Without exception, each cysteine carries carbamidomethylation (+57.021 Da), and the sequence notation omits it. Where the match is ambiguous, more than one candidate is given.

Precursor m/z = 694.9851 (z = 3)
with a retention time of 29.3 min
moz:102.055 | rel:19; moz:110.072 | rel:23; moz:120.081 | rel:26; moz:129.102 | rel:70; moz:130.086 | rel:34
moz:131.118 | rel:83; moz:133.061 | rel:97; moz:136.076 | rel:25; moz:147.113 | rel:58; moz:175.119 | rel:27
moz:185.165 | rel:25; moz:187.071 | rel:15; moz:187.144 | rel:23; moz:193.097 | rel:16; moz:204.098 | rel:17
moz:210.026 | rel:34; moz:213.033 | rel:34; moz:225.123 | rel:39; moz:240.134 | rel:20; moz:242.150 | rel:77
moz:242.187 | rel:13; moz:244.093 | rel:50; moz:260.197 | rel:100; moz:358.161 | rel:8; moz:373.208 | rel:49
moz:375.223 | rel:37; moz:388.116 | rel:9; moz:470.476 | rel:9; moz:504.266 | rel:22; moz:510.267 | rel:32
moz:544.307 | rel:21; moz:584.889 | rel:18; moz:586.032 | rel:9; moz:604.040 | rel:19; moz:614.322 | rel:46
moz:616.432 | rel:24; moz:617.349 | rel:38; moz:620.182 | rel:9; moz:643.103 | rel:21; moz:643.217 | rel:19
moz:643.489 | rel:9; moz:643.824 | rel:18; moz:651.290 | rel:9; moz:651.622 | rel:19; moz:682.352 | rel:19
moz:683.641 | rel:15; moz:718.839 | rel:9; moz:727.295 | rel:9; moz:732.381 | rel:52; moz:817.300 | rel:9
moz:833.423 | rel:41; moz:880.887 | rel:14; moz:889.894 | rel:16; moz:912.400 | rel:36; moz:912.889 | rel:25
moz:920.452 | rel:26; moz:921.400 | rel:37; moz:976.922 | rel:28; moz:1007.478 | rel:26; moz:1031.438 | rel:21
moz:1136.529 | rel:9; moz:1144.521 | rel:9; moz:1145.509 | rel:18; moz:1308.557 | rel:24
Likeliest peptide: IQEM[Oxidation]EKGDESSTDLEDLK (confidence 0.99)
Elemental formula: C84H139N21O38S
Theoretical neutral mass: 2081.9311 Da
Precursor error: +1.2 ppm
Matched intensity: 44%
Cleavages seen: 12 of 17
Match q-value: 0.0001
Protein match: Protein spire homolog 1 (Spire1, Q52KF3)
Protein's organism: Mus musculus
Stretches of unproven order: I1-Q2, E3-E5, K6-D8
Labelled peaks: 102.055 immonium E | 129.102 y1-18 | 130.086 y1-17 | 147.113 y1 | 225.123 b2-17 | 242.150 b2 | 242.187 y2-18 | 260.197 y2 | 358.161 DLE internal | 375.223 y3 | 504.266 y4 | 617.349 y5 | 718.839 y13^2 | 732.381 y6 | 833.423 y7 | 912.400 y16-18^2 | 912.889 y16-17^2 | 920.452 y8 | 921.400 y16^2 | 976.922 y17-17^2 | 1007.478 y9 | 1136.529 y10

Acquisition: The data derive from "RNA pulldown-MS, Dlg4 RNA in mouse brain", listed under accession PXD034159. Biological source: Mus musculus. Protease used: trypsin. Note that the instrument was Q Exactive HF.